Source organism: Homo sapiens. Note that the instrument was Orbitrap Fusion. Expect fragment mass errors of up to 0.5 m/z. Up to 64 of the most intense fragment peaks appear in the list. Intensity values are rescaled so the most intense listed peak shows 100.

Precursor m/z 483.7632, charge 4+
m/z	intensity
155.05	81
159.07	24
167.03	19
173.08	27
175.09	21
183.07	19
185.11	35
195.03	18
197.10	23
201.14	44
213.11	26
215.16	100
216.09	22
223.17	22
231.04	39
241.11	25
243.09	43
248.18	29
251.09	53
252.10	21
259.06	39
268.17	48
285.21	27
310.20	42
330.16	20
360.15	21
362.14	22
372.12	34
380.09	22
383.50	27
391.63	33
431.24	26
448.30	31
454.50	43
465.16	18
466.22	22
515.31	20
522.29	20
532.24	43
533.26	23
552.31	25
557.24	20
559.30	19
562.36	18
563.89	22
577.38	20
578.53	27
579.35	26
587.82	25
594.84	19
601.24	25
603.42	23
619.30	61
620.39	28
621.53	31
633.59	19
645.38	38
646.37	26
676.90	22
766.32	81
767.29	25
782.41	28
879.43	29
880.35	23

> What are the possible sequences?
LEEAEK[Label:13C(6)15N(2)]EAELHLTYLK[Label:13C(6)15N(2)]
Est. probability: 99%
Runners-up: -

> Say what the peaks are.
* 155.05 = y1+
* 268.17 = y2+
* 431.24 = y3+
* 532.24 = y4+
* 645.38 = y5+
* 782.41 = y6+
* 243.09 = b2+
* 372.12 = b3+
* 215.16 = a2+
* 454.50 = y11+++ or b8++

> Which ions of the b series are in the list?
b2 and b3.

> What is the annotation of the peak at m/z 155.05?
The annotation at m/z 155.05 is y1+, which stands for the last residue (K), charge 1+.

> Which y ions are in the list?
y1, y2, y3, y4, y5 and y6.